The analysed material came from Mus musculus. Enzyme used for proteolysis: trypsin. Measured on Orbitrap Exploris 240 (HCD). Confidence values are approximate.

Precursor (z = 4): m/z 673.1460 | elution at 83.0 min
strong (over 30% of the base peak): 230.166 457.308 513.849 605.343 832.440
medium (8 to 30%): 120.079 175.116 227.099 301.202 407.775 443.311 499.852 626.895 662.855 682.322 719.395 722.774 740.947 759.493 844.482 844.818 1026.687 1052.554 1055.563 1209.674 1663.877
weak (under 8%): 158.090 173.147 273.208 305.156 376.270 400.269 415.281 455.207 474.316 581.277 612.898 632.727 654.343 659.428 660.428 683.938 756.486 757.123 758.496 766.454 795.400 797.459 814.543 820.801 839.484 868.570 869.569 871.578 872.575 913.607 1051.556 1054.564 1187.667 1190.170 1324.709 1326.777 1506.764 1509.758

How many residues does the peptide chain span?
Length: 19 residues.

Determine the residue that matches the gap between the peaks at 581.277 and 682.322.
Spacing 101.045 -> threonine (T), residue mass 101.048.

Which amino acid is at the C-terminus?
Arginine, i.e. R.

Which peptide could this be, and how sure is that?
* (tmt)-AVGK(tmt)VIPELN(deam)GK(tmt)LTGMAFR, probability 99%

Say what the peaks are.
- 605.343: y9++
- 513.849: b6++
- 457.308: b5++
- 832.440: y13++
- 230.166: cleaved tag
- 740.947: b10++
- 626.895: b8++
- 175.116: y1
- 662.855: y10++
- 407.775: b4++
- 120.079: F immonium
- 301.202: b1
- 719.395: y11++
- 227.099: internal-PE
- 1663.877: y13
- 722.774: b15+++
- 1209.674: y9
- 1026.687: b6
- 682.322: y6
- 400.269: b2
- 581.277: y5
- 913.607: b5
- 273.208: a1
- 795.400: y7
- 766.454: b16+++
- 158.090: y1-NH3
- 305.156: y2-NH3
- 814.543: b4
- 1324.709: y10
- 455.207: internal-PELN(deam)
- 654.343: y10-NH3++
- 415.281: internal-GK(tmt)

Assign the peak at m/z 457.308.
At m/z 457.308: b5++, corresponding to the first 5 residues (AVGKV), charge 2+.